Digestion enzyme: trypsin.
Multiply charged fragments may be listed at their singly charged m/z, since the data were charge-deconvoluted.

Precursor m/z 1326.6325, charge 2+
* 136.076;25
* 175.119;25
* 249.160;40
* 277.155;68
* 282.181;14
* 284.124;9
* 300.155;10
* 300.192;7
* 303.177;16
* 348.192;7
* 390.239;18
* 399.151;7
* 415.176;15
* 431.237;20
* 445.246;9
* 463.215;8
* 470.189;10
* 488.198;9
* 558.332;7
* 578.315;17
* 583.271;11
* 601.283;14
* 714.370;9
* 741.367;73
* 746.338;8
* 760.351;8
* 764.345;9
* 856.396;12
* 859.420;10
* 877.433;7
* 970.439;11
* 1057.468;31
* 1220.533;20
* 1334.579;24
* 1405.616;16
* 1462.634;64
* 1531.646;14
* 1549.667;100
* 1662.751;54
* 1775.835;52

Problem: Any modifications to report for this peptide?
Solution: No, none.

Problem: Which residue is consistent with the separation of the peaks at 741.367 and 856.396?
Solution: They sit 115.029 apart, and that matches aspartate (D) (residue mass 115.027).

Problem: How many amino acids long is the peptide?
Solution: 23 amino acid residues.

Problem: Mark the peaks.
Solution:
* 175.119 = y1 +R
* 303.177 = y2 +Q
* 431.237 = y3 +Q
* 741.367 = y5 +YF
* 856.396 = y6 +D
* 970.439 = y7 +N
* 1057.468 = y8 +S
* 1220.533 = y9 +Y
* 1334.579 = y10 +N
* 1405.616 = y11 +A
* 1462.634 = y12 +G
* 1549.667 = y13 +S
* 1662.751 = y14 +L
* 1775.835 = y15 +L
* 277.155 = b2 +LY
* 390.239 = b3 +I
* 877.433 = b8
* 1531.646 = y13-18
* 760.351 = b7-18
* 859.420 = b8-18
* 249.160 = a2
* 282.181 = internal SVL-18
* 300.155 = internal IAD
* 300.192 = internal SVL
* 348.192 = internal YIA
* 136.076 = imm. Y

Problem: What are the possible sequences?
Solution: LYIADDSVLLSGANYSNDYFQQR (confident, 99%)